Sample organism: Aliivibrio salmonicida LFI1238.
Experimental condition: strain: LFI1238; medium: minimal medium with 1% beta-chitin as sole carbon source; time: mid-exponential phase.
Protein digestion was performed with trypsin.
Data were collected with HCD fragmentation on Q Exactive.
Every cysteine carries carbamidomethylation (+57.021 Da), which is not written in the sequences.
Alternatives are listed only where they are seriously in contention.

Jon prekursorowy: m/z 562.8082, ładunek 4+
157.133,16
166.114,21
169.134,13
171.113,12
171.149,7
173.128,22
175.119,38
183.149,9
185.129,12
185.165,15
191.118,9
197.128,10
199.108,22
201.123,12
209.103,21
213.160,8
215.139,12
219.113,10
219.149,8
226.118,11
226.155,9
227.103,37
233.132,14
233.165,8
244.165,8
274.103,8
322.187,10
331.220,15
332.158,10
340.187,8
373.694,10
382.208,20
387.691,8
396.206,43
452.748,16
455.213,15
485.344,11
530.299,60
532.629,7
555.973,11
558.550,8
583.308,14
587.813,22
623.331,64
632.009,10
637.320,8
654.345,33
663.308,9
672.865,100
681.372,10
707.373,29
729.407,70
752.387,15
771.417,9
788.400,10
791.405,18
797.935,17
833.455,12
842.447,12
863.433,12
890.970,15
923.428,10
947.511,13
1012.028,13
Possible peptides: {"KPELDAHLVADSIASQLERR": "99%"}
Modified residues: none | Elemental formula: C96H162N30O32 | Matched intensity: 79% | Cleavages seen: 13 of 19 | Protein: Small ribosomal subunit protein uS3 (rpsC, B6EPT1) | Protein positions: 108-127 | Taxon: Aliivibrio salmonicida | Observed mass: 2247.204 Da | Residues the ladder does not order: S12-E18
Interpreted peaks:
157.133,16 IA-CO internal
166.114,21 y2++
169.134,13 unassigned
171.113,12 VA internal
171.149,7 unassigned
173.128,22 SI-CO internal
175.119,38 y1+
183.149,9 unassigned
185.129,12 IA internal
185.165,15 LV-CO internal
191.118,9 unassigned
197.128,10 unassigned
199.108,22 PE-CO internal
201.123,12 SI internal
209.103,21 AH internal
213.160,8 LV internal
215.139,12 unassigned
219.113,10 unassigned
219.149,8 unassigned
226.118,11 unassigned
226.155,9 b2+
227.103,37 PE internal
233.132,14 unassigned
233.165,8 unassigned
244.165,8 unassigned
274.103,8 ADS internal
322.187,10 AHL internal
331.220,15 y2+
332.158,10 unassigned
340.187,8 PEL internal
373.694,10 unassigned
382.208,20 unassigned
387.691,8 b7-NH3++
396.206,43 b7++
452.748,16 b8++
455.213,15 PELD internal
485.344,11 unassigned
530.299,60 y9++
532.629,7 unassigned
555.973,11 y15+++
558.550,8 precursor-NH3++++
583.308,14 b5+
587.813,22 y10++
623.331,64 y11++
632.009,10 y17+++
637.320,8 b6-NH3+
654.345,33 b6+
663.308,9 PELDAH internal
672.865,100 y12++
681.372,10 unassigned
707.373,29 y19+++
729.407,70 y13++
752.387,15 unassigned
771.417,9 y6-NH3+
788.400,10 unassigned
791.405,18 b7+
797.935,17 y14++
833.455,12 y15++
842.447,12 y7-NH3+
863.433,12 unassigned
890.970,15 y16++
923.428,10 unassigned
947.511,13 y17++
1012.028,13 y18++